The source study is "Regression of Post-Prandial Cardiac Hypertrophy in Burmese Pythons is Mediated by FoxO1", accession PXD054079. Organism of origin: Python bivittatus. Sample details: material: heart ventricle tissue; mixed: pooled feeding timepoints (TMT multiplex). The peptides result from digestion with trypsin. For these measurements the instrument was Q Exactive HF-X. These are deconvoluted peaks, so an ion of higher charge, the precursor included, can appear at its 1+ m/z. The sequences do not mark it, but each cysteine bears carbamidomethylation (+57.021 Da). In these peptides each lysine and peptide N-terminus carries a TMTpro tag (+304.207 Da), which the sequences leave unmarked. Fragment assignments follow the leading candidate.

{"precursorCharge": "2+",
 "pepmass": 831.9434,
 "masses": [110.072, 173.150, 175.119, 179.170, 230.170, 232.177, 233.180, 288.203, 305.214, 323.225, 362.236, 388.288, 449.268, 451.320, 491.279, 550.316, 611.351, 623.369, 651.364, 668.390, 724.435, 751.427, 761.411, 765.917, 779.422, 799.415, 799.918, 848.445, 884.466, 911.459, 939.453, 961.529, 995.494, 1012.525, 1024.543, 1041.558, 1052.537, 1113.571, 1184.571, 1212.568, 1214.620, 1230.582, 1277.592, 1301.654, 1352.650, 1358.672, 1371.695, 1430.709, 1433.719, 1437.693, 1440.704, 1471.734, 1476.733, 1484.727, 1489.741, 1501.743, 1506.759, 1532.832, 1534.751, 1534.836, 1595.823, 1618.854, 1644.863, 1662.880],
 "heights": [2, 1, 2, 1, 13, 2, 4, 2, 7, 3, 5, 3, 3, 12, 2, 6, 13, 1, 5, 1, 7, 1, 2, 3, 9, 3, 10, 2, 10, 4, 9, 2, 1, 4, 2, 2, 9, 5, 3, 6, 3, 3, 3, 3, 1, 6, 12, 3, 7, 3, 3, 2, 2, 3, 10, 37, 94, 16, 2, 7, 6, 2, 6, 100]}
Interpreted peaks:
- tag ion, 305.214
- b1, 362.236
- b2, 449.268
- y1, 451.320
- b3, 550.316
- y2, 611.351
- a4, 623.369
- b4, 651.364
- y3, 724.435
- a5, 751.427
- b5-H2O, 761.411
- b5, 779.422
- y4, 884.466
- a6, 911.459
- b6, 939.453
- y5-NH3, 995.494
- y5, 1012.525
- a7, 1024.543
- b7, 1052.537
- y6, 1113.571
- a8, 1184.571
- b8, 1212.568
- y7, 1214.620
- y8, 1301.654
- prec, 1662.880
Top candidate: GSTTQCLCK
Confidence: 99%
Alternative assignments: nothing close
PTMs: only the fixed ones | Theoretical neutral mass: 1661.8726 Da | Precursor error: -0.2 ppm | Share of listed intensity explained: 44% | Backbone bonds with an ion: 8 of 8 | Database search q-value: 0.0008 | Stretches of unproven order: none